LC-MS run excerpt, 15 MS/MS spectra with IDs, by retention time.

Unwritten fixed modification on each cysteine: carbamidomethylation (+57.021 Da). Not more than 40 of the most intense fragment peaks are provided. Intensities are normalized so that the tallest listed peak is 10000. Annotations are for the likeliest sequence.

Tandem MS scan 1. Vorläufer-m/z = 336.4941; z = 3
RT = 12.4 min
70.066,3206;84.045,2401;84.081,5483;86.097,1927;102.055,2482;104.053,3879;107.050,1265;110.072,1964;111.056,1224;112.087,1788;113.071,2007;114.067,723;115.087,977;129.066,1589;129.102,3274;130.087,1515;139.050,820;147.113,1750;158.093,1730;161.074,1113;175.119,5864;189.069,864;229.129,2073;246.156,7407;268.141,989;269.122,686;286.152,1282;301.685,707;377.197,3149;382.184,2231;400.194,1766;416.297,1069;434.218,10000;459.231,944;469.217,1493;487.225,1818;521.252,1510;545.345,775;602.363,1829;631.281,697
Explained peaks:
175.119  y1
246.156  y2
377.197  y3
434.218  y4
521.252  y5
286.152  b2
400.194  b3
487.225  b4
631.281  b6
158.093  y1-NH3
229.129  y2-NH3
268.141  b2-H2O
269.122  b2-NH3
382.184  b3-H2O
469.217  b4-H2O
102.055  a1
459.231  a4
161.074  internal-GM-CO
189.069  internal-GM
84.045  immonium E-H2O
104.053  immonium M
112.087  immonium R-NH3
Ranked matches:
  ERNSSGMAR (high)
Modifications: none
Error: -0.9 ppm
Bond coverage: 7 of 8

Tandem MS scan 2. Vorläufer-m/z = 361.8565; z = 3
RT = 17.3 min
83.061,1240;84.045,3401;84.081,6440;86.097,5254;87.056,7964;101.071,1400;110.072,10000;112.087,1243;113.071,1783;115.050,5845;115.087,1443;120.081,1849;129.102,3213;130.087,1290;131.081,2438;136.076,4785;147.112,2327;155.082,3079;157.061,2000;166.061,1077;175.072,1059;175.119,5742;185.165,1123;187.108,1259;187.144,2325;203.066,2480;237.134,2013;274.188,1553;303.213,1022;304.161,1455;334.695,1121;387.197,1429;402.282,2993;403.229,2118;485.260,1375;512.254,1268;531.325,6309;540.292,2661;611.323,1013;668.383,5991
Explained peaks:
147.112  y1
303.213  y2
402.282  y3
531.325  y4
668.383  y5
334.695  y5 2+
485.260  y8 2+
115.050  b1
129.102  y1-H2O
130.087  y1-NH3
87.056  a1
175.072  internal-SD-CO
203.066  internal-SD
237.134  internal-VH
84.045  immonium E-H2O
84.081  immonium K-NH3
110.072  immonium H
112.087  immonium R-NH3
Ranked matches:
  [+43.0058]-ASDVHEVRK (high)
Modifications: carbamylation on the N-terminus
Error: +0.7 ppm
Bond coverage: 6 of 8

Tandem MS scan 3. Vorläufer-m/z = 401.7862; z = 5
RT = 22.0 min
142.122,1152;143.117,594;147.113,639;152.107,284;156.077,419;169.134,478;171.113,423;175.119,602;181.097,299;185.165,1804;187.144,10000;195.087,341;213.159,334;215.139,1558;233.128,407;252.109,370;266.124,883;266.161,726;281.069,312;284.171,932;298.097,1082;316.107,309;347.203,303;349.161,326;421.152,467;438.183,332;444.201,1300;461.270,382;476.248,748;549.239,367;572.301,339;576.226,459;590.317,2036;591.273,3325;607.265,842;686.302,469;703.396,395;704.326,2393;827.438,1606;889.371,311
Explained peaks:
147.113  y1
284.171  y2
444.201  y3
607.265  y4
215.139  b2
266.161  y2-H2O
187.144  a2
195.087  internal-GH
252.109  internal-GGH
266.124  internal-GHA
298.097  internal-CH
349.161  internal-PGGH
421.152  internal-PYC
549.239  internal-PGGHAE
Ranked matches:
  TLTPGGHAEHDGQPYCHK (fairly high)
Modifications: only the fixed ones
Error: +1.9 ppm
Bond coverage: 5 of 17

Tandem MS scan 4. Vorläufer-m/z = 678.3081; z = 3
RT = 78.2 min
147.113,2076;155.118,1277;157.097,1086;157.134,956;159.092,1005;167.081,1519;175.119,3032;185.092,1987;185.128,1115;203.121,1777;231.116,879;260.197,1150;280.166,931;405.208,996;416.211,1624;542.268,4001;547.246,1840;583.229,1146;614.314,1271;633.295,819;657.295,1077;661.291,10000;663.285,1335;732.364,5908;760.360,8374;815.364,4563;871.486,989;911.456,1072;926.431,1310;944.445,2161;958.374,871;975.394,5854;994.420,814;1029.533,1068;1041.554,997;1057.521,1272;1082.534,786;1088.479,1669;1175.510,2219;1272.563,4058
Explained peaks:
175.119  y1
405.208  y3
542.268  y4
657.295  y5
815.364  y7
975.394  y8
1088.479  y9
1175.510  y10
1272.563  y11
416.211  b3
547.246  b4
661.291  b5
760.360  b6
944.445  b8
1057.521  b9
958.374  y8-NH3
926.431  b8-H2O
633.295  a5
732.364  a6
1029.533  a9
157.097  internal-PS-CO
167.081  internal-PS-H2O
185.092  internal-PS
203.121  internal-VM-CO
231.116  internal-VM
Ranked matches:
  RCVMNVPSLCGTDHTER via the M+1 peak (fairly high)
Modifications: only the fixed ones
Bond coverage: 12 of 16

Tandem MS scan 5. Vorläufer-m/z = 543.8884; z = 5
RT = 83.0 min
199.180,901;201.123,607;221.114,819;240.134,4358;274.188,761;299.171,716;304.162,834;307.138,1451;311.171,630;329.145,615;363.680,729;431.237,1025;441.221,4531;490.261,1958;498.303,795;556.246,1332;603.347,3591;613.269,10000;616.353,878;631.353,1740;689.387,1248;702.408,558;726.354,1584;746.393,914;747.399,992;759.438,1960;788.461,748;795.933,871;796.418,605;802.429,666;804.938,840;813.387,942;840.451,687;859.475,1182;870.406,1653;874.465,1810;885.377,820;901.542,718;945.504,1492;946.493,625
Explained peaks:
304.162  y2
441.221  y3
221.114  y3 2+
556.246  y4
613.269  y5
307.138  y5 2+
726.354  y6
363.680  y6 2+
813.387  y7
870.406  y8
746.393  y22 3+
240.134  b3
311.171  b4
201.123  internal-SI
Ranked matches:
  AAPAAPPAARPGPRPPAGELGSIGDHER (fairly high)
Modifications: none
Error: +2.0 ppm
Bond coverage: 10 of 27

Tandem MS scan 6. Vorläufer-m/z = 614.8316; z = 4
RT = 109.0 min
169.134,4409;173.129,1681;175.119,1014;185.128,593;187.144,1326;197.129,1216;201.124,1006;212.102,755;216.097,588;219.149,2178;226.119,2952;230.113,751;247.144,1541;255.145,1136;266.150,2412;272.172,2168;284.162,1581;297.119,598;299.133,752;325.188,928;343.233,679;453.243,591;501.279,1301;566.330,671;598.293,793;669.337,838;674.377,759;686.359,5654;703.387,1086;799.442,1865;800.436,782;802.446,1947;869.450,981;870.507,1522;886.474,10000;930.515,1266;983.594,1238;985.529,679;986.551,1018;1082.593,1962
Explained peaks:
175.119  y1
272.172  y2
501.279  y4
686.359  y6
799.442  y7
886.474  y8
1082.593  y10
226.119  b2
325.188  b3
453.243  b4
566.330  b5
703.387  b6
930.515  b8
255.145  y2-NH3
598.293  y5-NH3
669.337  y6-NH3
869.450  y8-NH3
169.134  internal-PV-CO
173.129  internal-SL-CO
185.128  internal-LA
197.129  internal-PV
201.124  internal-SL
212.102  internal-QT-H2O
216.097  internal-QS
230.113  internal-QT
266.150  internal-PVS-H2O
284.162  internal-PVS
Ranked matches:
  PQVQLHVQSQTQPVSLANTQPR (high)
Modifications: none
Error: +1.7 ppm
Bond coverage: 13 of 21

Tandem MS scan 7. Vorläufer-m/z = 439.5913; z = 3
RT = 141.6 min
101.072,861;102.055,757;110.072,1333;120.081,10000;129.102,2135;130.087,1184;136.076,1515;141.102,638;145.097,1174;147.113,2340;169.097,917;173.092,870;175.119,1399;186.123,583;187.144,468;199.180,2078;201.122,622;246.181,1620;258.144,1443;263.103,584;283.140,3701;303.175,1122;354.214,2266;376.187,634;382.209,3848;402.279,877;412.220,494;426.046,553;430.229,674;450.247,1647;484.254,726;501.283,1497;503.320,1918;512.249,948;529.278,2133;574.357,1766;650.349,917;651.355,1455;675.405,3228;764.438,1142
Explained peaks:
147.113  y1
246.181  y2
503.320  y5
574.357  y6
675.405  y7
169.097  b2
283.140  b3
382.209  b4
529.278  b5
129.102  y1-H2O
130.087  y1-NH3
512.249  b5-NH3
141.102  a2
354.214  a4
501.283  a5
145.097  internal-TA-CO
173.092  internal-TA
258.144  internal-TGV
120.081  immonium F
Ranked matches:
  PANVFITATGVVK (high)
Modifications: none
Error: +1.6 ppm
Bond coverage: 9 of 12

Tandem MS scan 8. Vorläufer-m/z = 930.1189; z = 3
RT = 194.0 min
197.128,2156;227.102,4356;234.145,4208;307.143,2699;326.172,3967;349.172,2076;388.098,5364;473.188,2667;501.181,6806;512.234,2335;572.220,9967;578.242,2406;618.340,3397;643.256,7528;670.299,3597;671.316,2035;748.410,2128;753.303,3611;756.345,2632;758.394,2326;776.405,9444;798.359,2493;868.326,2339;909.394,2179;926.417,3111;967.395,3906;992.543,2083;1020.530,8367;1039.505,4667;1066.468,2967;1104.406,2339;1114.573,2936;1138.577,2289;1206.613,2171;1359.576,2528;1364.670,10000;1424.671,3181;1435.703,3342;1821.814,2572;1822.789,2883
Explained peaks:
234.145  y2
349.172  y3
512.234  y4
670.299  y6
798.359  y7
926.417  y8
1039.505  y9
1138.577  y10
1364.670  y12
1435.703  y13
618.340  b5
776.405  b7
1020.530  b9
1206.613  b10
1424.671  b12
909.394  y8-NH3
758.394  b7-H2O
748.410  a7
227.102  internal-PE
326.172  internal-PEV
578.242  internal-PFWM[+15.9949]
Ranked matches:
  RNTFVGTPFWM[+15.9949]APEVIQQSAYDSK (high)
Modifications: oxidation on M11
Error: +0.8 ppm
Bond coverage: 14 of 23

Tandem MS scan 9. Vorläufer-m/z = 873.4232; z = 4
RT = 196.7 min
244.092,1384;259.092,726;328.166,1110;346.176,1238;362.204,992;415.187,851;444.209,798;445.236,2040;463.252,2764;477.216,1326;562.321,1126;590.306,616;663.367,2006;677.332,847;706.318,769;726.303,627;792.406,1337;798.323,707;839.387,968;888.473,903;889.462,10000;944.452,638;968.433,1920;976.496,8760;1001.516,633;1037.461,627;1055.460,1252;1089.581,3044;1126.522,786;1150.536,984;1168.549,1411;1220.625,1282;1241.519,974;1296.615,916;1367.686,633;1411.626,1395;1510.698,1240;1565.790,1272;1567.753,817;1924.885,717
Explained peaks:
362.204  y4
463.252  y5
562.321  y6
663.367  y7
792.406  y8
889.462  y9
445.236  y9 2+
976.496  y10
1089.581  y11
1220.625  y12
1367.686  y13
1565.790  y15
726.303  b7
839.387  b8
968.433  b9
1055.460  b10
1168.549  b11
1296.615  b12
1411.626  b13
706.318  b13 2+
1510.698  b14
1924.885  b19
1037.461  b10-H2O
1150.536  b11-H2O
1126.522  b22-H2O 2+
244.092  internal-QD
328.166  internal-PTF-H2O
346.176  internal-PTF
444.209  internal-SLQD
477.216  internal-PTFM
677.332  internal-PTFMIS
Ranked matches:
  GISEDSHLESLQDVGQSAAPTFMISPETVTGTGK via the M+1 peak (fairly high)
Modifications: none
Bond coverage: 19 of 33

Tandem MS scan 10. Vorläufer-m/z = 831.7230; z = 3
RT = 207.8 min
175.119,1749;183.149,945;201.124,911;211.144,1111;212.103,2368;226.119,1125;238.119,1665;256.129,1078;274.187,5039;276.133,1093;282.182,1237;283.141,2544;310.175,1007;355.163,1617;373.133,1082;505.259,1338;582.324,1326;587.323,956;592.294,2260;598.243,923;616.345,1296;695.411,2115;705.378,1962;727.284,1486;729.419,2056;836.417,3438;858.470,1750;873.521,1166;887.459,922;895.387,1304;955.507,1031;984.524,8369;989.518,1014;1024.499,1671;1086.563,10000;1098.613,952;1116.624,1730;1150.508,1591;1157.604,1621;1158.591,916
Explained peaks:
175.119  y1
274.187  y2
616.345  y5
729.419  y6
858.470  y7
989.518  y8
1086.563  y9
1157.604  y10
373.133  b4
598.243  b7
727.284  b8
895.387  b10
1150.508  b13
226.119  internal-APG
238.119  internal-APS-H2O
256.129  internal-APS
355.163  internal-GEAP
Ranked matches:
  N[+0.9840]GEAPGAEPAPSAWAPMELQVDVR (fairly high)
Modifications: deamidation on N1
Error: -6.8 ppm
Bond coverage: 13 of 23

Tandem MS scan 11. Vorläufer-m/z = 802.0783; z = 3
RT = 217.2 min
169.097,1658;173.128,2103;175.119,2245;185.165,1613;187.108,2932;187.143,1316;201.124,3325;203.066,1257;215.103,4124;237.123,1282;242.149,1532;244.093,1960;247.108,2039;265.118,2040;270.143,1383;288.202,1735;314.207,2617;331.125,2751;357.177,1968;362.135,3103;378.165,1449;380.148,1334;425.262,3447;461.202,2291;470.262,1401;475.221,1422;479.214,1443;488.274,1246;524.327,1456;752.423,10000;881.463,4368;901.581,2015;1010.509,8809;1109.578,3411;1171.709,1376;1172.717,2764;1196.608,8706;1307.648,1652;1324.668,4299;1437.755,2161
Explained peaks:
175.119  y1
288.202  y2
425.262  y3
524.327  y4
752.423  y6
881.463  y7
1010.509  y8
1109.578  y9
1196.608  y10
1324.668  y11
1437.755  y12
215.103  b2
378.165  b3
479.214  b4
1307.648  y11-NH3
461.202  b4-H2O
187.108  a2
173.128  internal-LS-CO
201.124  internal-LS
237.123  internal-YT-CO
242.149  internal-LQ
247.108  internal-YT-H2O
265.118  internal-YT
314.207  internal-SLL
362.135  internal-DYT-H2O
380.148  internal-DYT
Ranked matches:
  VDYTLSSSLLQSVEEPMVHLR via the M+1 peak (fairly high)
Modifications: none
Bond coverage: 14 of 20

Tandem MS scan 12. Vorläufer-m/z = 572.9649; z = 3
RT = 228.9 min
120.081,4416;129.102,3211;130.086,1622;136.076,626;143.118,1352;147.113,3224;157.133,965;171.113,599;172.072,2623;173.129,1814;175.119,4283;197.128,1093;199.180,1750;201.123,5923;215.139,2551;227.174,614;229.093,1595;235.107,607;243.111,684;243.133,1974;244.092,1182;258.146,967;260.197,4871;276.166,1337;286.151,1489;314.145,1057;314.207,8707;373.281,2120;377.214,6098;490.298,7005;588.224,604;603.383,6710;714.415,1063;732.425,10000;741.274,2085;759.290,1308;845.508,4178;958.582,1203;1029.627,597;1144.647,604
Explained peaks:
175.119  y1
276.166  y2
377.214  y3
490.298  y4
603.383  y5
732.425  y6
845.508  y7
1029.627  y9
1144.647  y10
172.072  b2
229.093  b3
759.290  b8
714.415  y6-H2O
741.274  b8-H2O
197.128  internal-LT-H2O
199.180  internal-LI-CO
215.139  internal-LT
227.174  internal-LI
243.133  internal-IE
244.092  internal-NE
Ranked matches:
  [+43.0058]-GAGTNEDALIEILTTR (high)
Modifications: carbamylation on the N-terminus
Error: +2.3 ppm
Bond coverage: 12 of 15

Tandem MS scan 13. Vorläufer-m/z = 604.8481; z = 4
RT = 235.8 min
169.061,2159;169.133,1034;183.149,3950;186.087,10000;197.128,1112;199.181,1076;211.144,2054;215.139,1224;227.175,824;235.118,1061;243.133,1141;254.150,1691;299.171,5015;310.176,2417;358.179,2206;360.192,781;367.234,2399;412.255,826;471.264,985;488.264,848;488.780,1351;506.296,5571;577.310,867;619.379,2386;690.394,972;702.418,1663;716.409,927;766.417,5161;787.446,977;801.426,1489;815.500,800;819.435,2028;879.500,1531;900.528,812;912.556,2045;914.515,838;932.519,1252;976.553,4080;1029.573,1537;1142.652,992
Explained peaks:
310.176  y2
506.296  y4
619.379  y5
766.417  y6
879.500  y7
976.553  y8
488.780  y8 2+
186.087  b2
299.171  b3
412.255  b4
702.418  y6-CH4SO
815.500  y7-CH4SO
912.556  y8-CH4SO
169.061  b2-NH3
471.264  b9-H2O 2+
169.133  internal-PV-CO
183.149  internal-PL-CO
197.128  internal-PV
199.181  internal-LL-CO
211.144  internal-PL
215.139  internal-LE-CO
227.175  internal-LL
235.118  internal-PH
243.133  internal-LE
358.179  internal-PIM[+15.9949]
360.192  internal-PVY
Ranked matches:
  ANLLEIAPHLSAPLPIM[+15.9949]LPVYK (fairly high)
Modifications: oxidation on M17
Error: +1.4 ppm
Bond coverage: 9 of 21

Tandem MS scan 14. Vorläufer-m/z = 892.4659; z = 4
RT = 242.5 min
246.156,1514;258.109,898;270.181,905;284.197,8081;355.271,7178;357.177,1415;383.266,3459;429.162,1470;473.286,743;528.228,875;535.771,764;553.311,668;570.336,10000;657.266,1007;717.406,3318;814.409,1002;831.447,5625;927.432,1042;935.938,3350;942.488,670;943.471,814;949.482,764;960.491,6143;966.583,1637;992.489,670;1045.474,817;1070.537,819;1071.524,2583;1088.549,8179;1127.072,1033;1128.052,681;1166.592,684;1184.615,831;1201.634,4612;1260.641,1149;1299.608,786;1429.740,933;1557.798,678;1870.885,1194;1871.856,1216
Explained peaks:
246.156  y2
473.286  y4
570.336  y5
717.406  y6
831.447  y7
960.491  y8
1088.549  y9
1201.634  y10
1429.740  y12
1557.798  y13
284.197  b3
383.266  b4
1127.072  b21 2+
553.311  y5-NH3
942.488  y8-H2O
943.471  y8-NH3
1070.537  y9-H2O
1071.524  y9-NH3
535.771  y9-H2O 2+
1184.615  y10-NH3
355.271  a4
258.109  internal-QE
270.181  internal-IGV
357.177  internal-LEN
429.162  internal-PESD
528.228  internal-PESDV
Ranked matches:
  LIGVPESDVENGTKLENTLQDIIQENFPNLAR (fairly high)
Modifications: none
Error: +2.3 ppm
Bond coverage: 13 of 31

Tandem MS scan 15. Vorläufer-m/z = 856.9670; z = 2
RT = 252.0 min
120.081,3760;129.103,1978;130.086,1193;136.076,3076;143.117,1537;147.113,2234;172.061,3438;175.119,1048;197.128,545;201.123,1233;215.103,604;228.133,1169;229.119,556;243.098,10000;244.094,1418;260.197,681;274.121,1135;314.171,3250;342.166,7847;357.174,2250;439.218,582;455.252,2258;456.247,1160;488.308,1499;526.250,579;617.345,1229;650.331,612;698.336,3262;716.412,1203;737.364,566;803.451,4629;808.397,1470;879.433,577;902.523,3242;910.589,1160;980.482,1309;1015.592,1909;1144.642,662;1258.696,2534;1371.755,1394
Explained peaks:
147.113  y1
260.197  y2
488.308  y4
617.345  y5
716.412  y6
803.451  y7
902.523  y8
1015.592  y9
1144.642  y10
1258.696  y11
1371.755  y12
172.061  b1
243.098  b2
342.166  b3
455.252  b4
698.336  b6
129.103  y1-H2O
130.086  y1-NH3
980.482  b9-NH3
215.103  a2
314.171  a3
201.123  internal-VE-CO
228.133  internal-LN
229.119  internal-VE
244.094  internal-NE
357.174  internal-LNE
456.247  internal-VLNE
Ranked matches:
  [+42.0106]-EAVLNELVSVEDLLK (high)
Modifications: acetylation on the N-terminus
Error: -2.9 ppm
Bond coverage: 13 of 14

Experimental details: Sample: Homo sapiens. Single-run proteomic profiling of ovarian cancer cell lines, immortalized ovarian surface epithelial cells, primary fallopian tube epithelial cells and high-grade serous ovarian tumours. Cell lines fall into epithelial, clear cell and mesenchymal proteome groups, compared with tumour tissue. Sample details: material: cell line; strain: COV318. Enzymatic digestion was performed using trypsin. Fragmentation technique: HCD.